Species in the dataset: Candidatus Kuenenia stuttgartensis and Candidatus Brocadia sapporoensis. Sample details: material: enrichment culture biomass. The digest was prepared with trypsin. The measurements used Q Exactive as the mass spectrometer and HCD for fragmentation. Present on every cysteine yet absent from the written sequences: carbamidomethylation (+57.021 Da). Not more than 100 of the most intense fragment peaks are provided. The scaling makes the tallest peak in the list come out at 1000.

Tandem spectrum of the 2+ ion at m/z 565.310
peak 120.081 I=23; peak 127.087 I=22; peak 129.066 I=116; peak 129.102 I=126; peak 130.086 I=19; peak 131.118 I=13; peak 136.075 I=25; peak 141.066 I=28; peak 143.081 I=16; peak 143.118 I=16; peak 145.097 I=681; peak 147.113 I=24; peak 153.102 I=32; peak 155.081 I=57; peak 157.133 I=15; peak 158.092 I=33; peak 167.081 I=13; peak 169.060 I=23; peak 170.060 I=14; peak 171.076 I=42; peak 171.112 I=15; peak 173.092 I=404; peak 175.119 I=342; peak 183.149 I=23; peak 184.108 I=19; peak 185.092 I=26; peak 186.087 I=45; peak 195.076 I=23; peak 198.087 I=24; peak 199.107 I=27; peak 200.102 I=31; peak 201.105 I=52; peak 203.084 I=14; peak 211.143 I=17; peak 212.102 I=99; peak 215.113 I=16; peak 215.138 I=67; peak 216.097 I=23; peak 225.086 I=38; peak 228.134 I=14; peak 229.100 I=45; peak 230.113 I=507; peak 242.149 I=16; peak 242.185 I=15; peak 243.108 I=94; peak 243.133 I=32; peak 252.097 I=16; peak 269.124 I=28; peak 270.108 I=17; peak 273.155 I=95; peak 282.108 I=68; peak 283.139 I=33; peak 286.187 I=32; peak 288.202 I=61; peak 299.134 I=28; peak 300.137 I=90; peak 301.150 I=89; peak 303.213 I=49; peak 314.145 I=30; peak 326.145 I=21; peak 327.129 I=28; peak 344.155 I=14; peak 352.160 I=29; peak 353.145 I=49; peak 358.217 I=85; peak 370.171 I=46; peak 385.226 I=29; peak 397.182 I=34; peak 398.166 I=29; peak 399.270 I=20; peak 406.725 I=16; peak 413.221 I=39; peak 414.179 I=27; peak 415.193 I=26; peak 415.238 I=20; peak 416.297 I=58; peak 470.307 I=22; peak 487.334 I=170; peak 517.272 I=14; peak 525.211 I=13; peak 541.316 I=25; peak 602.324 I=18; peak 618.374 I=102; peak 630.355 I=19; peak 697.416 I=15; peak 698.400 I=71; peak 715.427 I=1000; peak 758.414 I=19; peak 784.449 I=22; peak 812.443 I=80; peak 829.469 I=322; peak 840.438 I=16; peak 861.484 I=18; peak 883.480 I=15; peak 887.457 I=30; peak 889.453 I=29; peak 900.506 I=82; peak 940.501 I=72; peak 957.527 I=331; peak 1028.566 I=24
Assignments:
m/z 175.119: y1
m/z 303.213: y2
m/z 416.297: y3
m/z 487.334: y4
m/z 618.374: y5
m/z 715.427: y6
m/z 358.217: y6 2+
m/z 829.469: y7
m/z 415.238: y7 2+
m/z 900.506: y8
m/z 957.527: y9
m/z 1028.566: y10
m/z 173.092: b2
m/z 230.113: b3
m/z 301.150: b4
m/z 415.193: b5
m/z 158.092: y1-NH3
m/z 286.187: y2-NH3
m/z 399.270: y3-NH3
m/z 470.307: y4-NH3
m/z 698.400: y6-NH3
m/z 812.443: y7-NH3
m/z 406.725: y7-NH3 2+
m/z 883.480: y8-NH3
m/z 940.501: y9-NH3
m/z 155.081: b2-H2O
m/z 212.102: b3-H2O
m/z 283.139: b4-H2O
m/z 397.182: b5-H2O
m/z 398.166: b5-NH3
m/z 145.097: a2
m/z 273.155: a4
m/z 129.066: internal AG
m/z 186.087: internal AN
m/z 200.102: internal AGA
m/z 201.105: internal PM-CO
m/z 203.084: internal MA
m/z 229.100: internal PM
m/z 242.185: internal LK
m/z 243.108: internal GAN
m/z 300.137: internal PMA
m/z 314.145: internal AGAN
m/z 413.221: internal PMAL
m/z 414.179: internal ANPM
m/z 541.316: internal PMALK
Suggested sequence: TAGANPMALKR [0.99]
Molecular formula: C47H84N16O14S
Intensity explained: 79%
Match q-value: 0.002
Source protein: Chaperonin GroEL (groEL, Q1PY41)
Position in protein: 108-118
Organism: Kuenenia stuttgartiensis
Measured neutral mass: 1128.605 Da
Specificity: one end was not made by the enzyme
Stretches of unproven order: none